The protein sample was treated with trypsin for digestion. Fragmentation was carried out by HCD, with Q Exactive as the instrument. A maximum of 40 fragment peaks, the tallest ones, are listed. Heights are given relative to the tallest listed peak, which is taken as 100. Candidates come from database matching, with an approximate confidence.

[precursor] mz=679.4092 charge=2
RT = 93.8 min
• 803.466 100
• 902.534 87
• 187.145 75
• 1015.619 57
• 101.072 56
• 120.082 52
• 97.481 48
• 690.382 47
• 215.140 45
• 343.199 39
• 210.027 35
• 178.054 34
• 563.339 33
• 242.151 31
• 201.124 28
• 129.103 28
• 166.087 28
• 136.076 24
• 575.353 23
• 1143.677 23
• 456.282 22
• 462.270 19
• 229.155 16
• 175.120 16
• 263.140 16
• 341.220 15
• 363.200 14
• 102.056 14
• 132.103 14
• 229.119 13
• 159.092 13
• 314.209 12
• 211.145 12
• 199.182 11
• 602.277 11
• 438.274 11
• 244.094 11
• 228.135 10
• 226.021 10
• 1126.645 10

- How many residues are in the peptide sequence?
  Residue count: 12.

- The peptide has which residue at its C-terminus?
  Arginine (R)

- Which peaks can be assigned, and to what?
  175.12 is y1 +R; 363.20 is y3 +TS; 462.27 is y4 +V; 575.35 is y5 +L; 690.38 is y6 +D; 803.47 is y7 +L; 902.53 is y8 +V; 1015.62 is y9 +L; 1143.68 is y10 +Q; 215.14 is b2 +TL; 343.20 is b3 +Q; 456.28 is b4 +L; 1126.65 is y10-NH3; 563.34 is y10-H2O²⁺; 438.27 is b4-H2O; 187.15 is a2; 201.12 is int(VT); 229.12 is int(LD); 242.15 is int(LQ); 314.21 is int(LVT); 341.22 is int(QLV); 101.07 is imm(Q)

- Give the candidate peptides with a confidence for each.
  TLQLVLDLVTSR
Confidence in the match: 0.99
Runners-up: none found

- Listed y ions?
  y1, y3, y4, y5, y6, y7, y8, y9 and y10.